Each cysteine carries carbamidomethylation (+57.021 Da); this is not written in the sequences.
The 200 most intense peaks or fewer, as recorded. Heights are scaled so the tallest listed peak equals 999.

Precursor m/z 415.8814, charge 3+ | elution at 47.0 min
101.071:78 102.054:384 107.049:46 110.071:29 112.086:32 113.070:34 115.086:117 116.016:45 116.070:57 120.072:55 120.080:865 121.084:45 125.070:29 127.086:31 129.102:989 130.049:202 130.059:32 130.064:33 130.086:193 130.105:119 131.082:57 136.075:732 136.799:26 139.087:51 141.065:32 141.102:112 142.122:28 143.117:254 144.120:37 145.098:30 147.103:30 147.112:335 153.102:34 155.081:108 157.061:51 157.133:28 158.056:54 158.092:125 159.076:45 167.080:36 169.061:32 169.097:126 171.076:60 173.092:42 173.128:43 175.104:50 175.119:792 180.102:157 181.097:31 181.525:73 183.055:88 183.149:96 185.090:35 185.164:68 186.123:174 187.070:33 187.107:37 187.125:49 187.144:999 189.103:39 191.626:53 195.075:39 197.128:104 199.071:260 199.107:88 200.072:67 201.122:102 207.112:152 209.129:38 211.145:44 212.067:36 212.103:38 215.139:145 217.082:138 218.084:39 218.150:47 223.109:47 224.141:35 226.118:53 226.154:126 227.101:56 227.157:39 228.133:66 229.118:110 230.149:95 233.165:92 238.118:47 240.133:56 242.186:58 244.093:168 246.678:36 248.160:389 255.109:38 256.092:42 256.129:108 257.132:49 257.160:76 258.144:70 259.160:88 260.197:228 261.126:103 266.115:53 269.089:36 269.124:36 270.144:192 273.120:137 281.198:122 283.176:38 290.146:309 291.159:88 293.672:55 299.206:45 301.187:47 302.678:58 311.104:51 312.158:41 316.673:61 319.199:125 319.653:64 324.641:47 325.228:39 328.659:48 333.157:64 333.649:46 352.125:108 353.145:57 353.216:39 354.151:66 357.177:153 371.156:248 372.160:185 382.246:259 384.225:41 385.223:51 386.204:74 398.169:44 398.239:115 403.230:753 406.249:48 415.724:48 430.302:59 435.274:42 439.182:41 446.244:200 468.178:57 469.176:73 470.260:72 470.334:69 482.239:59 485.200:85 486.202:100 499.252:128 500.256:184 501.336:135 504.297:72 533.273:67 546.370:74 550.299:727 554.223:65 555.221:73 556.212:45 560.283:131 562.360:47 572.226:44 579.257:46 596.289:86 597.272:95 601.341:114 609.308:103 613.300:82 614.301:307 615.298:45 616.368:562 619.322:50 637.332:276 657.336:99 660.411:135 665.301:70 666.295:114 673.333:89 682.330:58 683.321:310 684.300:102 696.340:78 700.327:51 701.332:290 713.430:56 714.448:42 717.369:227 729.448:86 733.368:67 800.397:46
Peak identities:
- 112.09: immonium R-NH3
- 120.08: immonium F
- 121.08: immonium F M+1
- 136.08: immonium Y
- 141.10: b3-H2O^2+
- 158.09: y1-NH3
- 169.10: b2-NH3
- 175.12: y1
- 186.12: b2
- 187.13: b2 M+1
- 273.12: y2-NH3
- 281.20: b3-H2O
- 290.15: y2
- 299.21: b3
- 382.25: b4-CH4SO
- 385.22: y3-H2O
- 386.20: y3-NH3
- 398.17: internal YSF
- 403.23: y3
- 446.24: b4
- 533.27: y4-NH3
- 550.30: y4
- 609.31: b5
- 619.32: y5-H2O
- 637.33: y5
- 696.34: b6
- 800.40: y6
First choice: GKIM(ox)YSFLDR - very strong
Precursor error: +0.0 ppm; Explained intensity: 28%; Bonds covered: 8 of 9; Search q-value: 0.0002; Protein's organism: Pisum sativum; Neutral mass: 1244.622 Da; Order taken from the database: G1-K2

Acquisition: The sample was obtained from Lathyrus oleraceus. Recorded for this sample: material: chloroplast membrane fraction; extract: sucrose gradient membrane fraction, in-gel tryptic digest. Proteins were subjected to digestion with trypsin. Spectra from Orbitrap Eclipse.